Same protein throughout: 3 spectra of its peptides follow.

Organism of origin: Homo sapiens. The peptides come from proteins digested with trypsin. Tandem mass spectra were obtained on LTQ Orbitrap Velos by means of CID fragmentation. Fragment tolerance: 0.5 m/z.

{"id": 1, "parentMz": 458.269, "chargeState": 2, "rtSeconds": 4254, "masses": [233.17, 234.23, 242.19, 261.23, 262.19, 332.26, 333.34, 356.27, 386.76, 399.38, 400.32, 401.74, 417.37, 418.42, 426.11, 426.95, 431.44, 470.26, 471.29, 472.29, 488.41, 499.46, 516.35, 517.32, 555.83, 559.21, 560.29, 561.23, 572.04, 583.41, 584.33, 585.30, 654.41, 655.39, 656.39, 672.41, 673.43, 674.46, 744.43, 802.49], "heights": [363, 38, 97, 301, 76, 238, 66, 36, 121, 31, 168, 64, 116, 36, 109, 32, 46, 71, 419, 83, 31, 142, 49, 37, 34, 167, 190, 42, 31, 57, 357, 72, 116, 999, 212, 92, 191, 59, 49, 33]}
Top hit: LFALANTR[+10.0083]
Estimated probability: 99%
Not ruled out: none
Ions assigned: 233.17 [a(2)], 261.23 [b(2)], 332.26 [b(3)], 400.32 [y(3)], 401.74 [y(7)++], 417.37 [a(4)], 471.29 [y(4)], 472.29 [y(4) isotope], 488.41 [a(5)], 516.35 [b(5)], 584.33 [y(5)], 585.30 [y(5) isotope], 655.39 [y(6)], 656.39 [y(6) isotope], 802.49 [y(7)]

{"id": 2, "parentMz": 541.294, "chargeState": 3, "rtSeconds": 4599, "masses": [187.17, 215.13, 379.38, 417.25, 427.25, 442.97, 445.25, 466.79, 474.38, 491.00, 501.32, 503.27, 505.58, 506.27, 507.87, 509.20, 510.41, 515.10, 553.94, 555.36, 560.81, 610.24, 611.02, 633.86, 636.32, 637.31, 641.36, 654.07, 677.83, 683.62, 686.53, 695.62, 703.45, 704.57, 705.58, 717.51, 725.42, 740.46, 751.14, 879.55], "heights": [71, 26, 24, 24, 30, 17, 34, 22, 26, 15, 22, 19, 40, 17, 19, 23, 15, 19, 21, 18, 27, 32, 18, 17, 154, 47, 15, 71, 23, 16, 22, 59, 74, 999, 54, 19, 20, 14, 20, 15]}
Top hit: TITSLNLDSNHITGK[+8.0142]
Estimated probability: 99%
Not ruled out: none
Ions assigned: 187.17 [a(2)], 215.13 [b(2)], 553.94 [y(10)++], 610.24 [y(11)++], 654.07 [y(12)++], 704.57 [y(13)++]

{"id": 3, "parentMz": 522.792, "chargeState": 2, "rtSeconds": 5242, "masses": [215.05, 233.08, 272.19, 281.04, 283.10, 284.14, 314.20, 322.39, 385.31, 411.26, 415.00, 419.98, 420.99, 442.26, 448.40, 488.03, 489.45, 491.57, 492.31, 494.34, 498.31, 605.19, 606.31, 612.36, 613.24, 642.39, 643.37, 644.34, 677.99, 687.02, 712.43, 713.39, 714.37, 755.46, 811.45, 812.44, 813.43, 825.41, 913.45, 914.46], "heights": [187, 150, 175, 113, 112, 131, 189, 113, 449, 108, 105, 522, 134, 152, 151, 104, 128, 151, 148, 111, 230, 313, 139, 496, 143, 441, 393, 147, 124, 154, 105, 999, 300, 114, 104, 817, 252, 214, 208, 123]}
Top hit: MTVTNLLSR[+10.0083]
Estimated probability: 99%
Not ruled out: none
Ions assigned: 215.05 [b(2)-H2O], 233.08 [b(2)], 272.19 [y(2)], 314.20 [b(3)-H2O], 385.31 [y(3)], 498.31 [y(4)], 612.36 [y(5)], 613.24 [y(5) isotope], 642.39 [b(6)-H2O], 713.39 [y(6)], 714.37 [y(6) isotope], 755.46 [b(7)-H2O], 812.44 [y(7)], 813.43 [y(7) isotope], 913.45 [y(8)], 914.46 [y(8) isotope]

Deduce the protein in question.
Leiomodin-1 (LMOD1, P29536).

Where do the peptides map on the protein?
LFALANTR (363-370), TITSLNLDSNHITGK (388-402), MTVTNLLSR (461-469).

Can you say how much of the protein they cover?
The covered part amounts to 32 of 600 residues (5%).